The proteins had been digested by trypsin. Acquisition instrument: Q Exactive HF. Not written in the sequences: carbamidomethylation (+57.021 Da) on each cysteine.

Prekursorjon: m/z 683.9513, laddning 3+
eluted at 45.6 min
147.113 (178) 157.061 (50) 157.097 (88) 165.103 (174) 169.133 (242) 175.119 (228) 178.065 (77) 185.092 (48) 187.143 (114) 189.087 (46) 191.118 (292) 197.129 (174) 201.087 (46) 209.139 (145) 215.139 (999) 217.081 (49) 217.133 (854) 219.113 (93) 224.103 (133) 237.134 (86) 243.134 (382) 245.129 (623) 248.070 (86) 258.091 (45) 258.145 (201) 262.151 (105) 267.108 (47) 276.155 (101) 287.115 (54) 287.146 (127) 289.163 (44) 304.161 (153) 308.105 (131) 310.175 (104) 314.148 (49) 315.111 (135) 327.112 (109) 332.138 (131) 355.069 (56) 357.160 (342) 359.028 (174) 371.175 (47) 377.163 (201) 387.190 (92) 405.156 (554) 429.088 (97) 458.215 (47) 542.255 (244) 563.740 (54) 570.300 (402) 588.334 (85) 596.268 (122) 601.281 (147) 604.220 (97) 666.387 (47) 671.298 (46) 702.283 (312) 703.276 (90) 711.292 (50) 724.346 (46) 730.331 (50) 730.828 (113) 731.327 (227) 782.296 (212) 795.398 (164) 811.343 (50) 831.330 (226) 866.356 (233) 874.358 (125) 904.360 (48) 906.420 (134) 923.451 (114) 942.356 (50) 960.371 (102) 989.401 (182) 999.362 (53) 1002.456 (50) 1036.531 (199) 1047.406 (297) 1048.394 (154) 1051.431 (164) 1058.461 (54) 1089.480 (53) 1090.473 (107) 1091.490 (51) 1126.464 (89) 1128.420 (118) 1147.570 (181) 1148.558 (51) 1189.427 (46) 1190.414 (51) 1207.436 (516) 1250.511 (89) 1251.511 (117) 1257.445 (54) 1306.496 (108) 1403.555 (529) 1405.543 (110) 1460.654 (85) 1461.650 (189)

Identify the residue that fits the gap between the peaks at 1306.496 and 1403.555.
The gap equals 97.059 and corresponds to proline (P), which has a residue mass of 97.053.

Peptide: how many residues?
A total of 16 residues.

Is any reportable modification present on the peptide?
The answer is no.

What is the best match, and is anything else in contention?
  LEPFCPVCSECEHEEK - 99%

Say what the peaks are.
147.113: y(1) +K
276.155: y(2) +E
542.255: y(4) +HE
671.298: y(5) +E
831.330: y(6) +C
960.371: y(7) +E
1047.406: y(8) +S
1207.436: y(9) +C
604.220: y(9) 2+
1306.496: y(10) +V
1403.555: y(11) +P
702.283: y(11) 2+
782.296: y(12) 2+ +C
904.360: y(14) 2+ +PF
243.134: b(2) +LE
1090.473: b(9)
258.145: y(2)-H2O
387.190: y(3)-H2O
942.356: y(7)-H2O
1189.427: y(9)-H2O
1190.414: y(9)-NH3
215.139: a(2)
357.160: int CPV
405.156: int PFC
601.281: int PFCPV

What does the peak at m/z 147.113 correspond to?
The ion at m/z 147.113 is y(1), corresponding to the last residue (K), charge 1+.

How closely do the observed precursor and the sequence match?
Referenced to the computed m/z of 683.9499, the error is +2.1 ppm.

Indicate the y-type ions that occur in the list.
y1, y2, y4, y5, y6, y7, y8, y9, y10, y11, y12 and y14.